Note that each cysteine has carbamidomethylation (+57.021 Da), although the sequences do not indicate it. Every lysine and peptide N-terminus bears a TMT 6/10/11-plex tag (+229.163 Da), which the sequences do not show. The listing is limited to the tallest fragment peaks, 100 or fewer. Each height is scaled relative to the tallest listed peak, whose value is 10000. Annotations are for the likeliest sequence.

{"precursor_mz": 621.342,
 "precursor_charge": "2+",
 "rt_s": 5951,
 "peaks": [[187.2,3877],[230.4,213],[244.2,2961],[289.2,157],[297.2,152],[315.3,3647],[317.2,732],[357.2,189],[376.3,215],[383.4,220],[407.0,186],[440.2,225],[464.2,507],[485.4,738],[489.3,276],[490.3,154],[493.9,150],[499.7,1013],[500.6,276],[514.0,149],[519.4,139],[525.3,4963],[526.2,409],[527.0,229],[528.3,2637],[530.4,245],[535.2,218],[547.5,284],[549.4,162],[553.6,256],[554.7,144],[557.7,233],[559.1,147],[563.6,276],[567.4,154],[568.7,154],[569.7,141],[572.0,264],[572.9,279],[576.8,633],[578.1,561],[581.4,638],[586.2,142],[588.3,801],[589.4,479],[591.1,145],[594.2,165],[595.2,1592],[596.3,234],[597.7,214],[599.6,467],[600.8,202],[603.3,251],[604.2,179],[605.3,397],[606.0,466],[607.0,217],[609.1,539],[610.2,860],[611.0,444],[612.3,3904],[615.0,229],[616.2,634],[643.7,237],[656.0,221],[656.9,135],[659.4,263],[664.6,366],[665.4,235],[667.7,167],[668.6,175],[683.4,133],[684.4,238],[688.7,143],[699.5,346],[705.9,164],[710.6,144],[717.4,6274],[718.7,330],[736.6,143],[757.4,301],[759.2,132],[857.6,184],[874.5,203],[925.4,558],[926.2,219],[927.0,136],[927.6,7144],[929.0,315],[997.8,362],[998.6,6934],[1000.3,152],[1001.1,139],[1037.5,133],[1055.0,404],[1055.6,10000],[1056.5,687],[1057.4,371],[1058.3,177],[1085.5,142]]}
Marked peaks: y2 = 187.2; y3 = 244.2; y4 = 315.3; b1 = 317.2; b3 = 485.4; y6 = 525.3; y6 isotope = 526.2; a4 = 588.3; precursor-H2O++ = 612.3; b5-H2O = 699.5; b5 = 717.4; y8 = 757.4; y10 = 925.4; y10 isotope = 926.2; b7 = 927.6; b8 = 998.6; b9 = 1055.6; b9 isotope = 1056.5
Ranked matches:
  SPAMTPIAGPA - almost certain, 99%
Modified residues: only the fixed ones
Formula: C52[13C]4H93N12[15N]O16S
Monoisotopic mass: 1240.6688 Da
Matched intensity: 68%
Bonds covered: 6 of 10
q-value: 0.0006
Source protein: Eukaryotic translation initiation factor 4E type (PAPYR_12485, A0ABQ8U1T4)
Protein positions: 175-185
Measured neutral mass: 1240.669 Da
Cleavage: one end was not made by the enzyme

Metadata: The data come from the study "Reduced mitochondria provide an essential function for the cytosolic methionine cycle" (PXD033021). The sample comes from Paratrimastix pyriformis. The proteins were cleaved with trypsin. The fragmentation method was CID, and the measurements were made on Orbitrap Fusion. Fragment masses are of low resolution, good to about 0.5 m/z.